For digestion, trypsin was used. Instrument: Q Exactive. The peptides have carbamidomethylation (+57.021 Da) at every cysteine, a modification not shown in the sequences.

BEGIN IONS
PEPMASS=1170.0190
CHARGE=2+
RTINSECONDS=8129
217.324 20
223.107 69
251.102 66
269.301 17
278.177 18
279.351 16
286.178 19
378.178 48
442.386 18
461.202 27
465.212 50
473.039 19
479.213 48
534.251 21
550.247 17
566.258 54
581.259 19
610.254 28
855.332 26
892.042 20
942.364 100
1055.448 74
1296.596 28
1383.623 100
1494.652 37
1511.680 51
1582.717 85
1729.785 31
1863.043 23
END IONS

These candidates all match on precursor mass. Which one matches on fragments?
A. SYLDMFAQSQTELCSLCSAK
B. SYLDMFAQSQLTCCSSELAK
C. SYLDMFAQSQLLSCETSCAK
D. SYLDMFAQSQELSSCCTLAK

C - SYLDMFAQSQLLSCETSCAK. Count the b and y ions that match: 9 for A, 9 for B, 14 for C and 8 for D.

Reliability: 99%
Labelled peaks: 378.178 -> y3, 465.212 -> y4, 566.258 -> y5, 855.332 -> y7, 942.364 -> y8, 1055.448 -> y9, 1296.596 -> y11, 1383.623 -> y12, 1511.680 -> y13, 1582.717 -> y14, 1729.785 -> y15, 251.102 -> b2, 479.213 -> b4, 610.254 -> b5, 1494.652 -> y13-NH3, 461.202 -> b4-H2O, 223.107 -> a2